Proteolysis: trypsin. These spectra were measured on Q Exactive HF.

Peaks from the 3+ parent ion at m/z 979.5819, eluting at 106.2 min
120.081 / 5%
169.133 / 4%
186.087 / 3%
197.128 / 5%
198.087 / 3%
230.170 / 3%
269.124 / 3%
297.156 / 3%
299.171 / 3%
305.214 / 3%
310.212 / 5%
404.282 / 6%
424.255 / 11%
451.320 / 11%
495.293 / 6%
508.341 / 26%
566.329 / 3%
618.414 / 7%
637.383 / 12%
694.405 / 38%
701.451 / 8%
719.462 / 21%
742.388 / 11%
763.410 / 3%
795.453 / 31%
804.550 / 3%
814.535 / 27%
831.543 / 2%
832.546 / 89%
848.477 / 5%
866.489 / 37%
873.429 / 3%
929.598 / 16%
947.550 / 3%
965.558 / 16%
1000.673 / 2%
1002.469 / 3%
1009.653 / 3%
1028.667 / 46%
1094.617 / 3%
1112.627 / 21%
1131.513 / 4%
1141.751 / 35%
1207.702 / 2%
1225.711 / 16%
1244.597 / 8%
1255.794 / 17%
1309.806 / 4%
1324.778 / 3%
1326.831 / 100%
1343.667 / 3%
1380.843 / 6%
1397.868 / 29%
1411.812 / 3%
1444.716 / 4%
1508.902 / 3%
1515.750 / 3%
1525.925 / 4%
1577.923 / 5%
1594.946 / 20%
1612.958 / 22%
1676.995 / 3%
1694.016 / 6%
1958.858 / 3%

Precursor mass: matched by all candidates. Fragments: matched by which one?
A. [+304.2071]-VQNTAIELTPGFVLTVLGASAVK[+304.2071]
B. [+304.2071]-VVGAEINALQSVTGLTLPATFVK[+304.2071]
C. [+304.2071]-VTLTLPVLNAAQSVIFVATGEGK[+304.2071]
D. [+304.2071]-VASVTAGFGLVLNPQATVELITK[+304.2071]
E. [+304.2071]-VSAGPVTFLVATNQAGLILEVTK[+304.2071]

Select C ([+304.2071]-VTLTLPVLNAAQSVIFVATGEGK[+304.2071]). The matched b and y ions number 2 for A, 2 for B, 23 for C, 4 for D and 2 for E.

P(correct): 99%
Interpreted peaks:
- 120.081: imm. F
- 169.133: internal-PV-CO
- 186.087: internal-NA
- 197.128: internal-PV
- 299.171: internal-LNA
- 305.214: intact tag
- 310.212: internal-LPV
- 404.282: b1
- 424.255: internal-PVLN
- 451.320: y1
- 495.293: internal-PVLNA
- 508.341: y2
- 566.329: internal-PVLNAA
- 618.414: b3
- 637.383: y3
- 694.405: y4
- 701.451: b4-H2O
- 719.462: b4
- 795.453: y5
- 804.550: a5
- 814.535: b5-H2O
- 832.546: b5
- 848.477: y6-H2O
- 866.489: y6
- 929.598: b6
- 947.550: y7-H2O
- 965.558: y7
- 1000.673: a7
- 1028.667: b7
- 1094.617: y8-H2O
- 1112.627: y8
- 1141.751: b8
- 1207.702: y9-H2O
- 1225.711: y9
- 1255.794: b9
- 1309.806: b10-NH3
- 1324.778: y10
- 1326.831: b10
- 1380.843: b11-NH3
- 1397.868: b11
- 1411.812: y11
- 1508.902: b12-NH3
- 1525.925: b12
- 1594.946: b13-H2O
- 1612.958: b13
- 1694.016: b14-H2O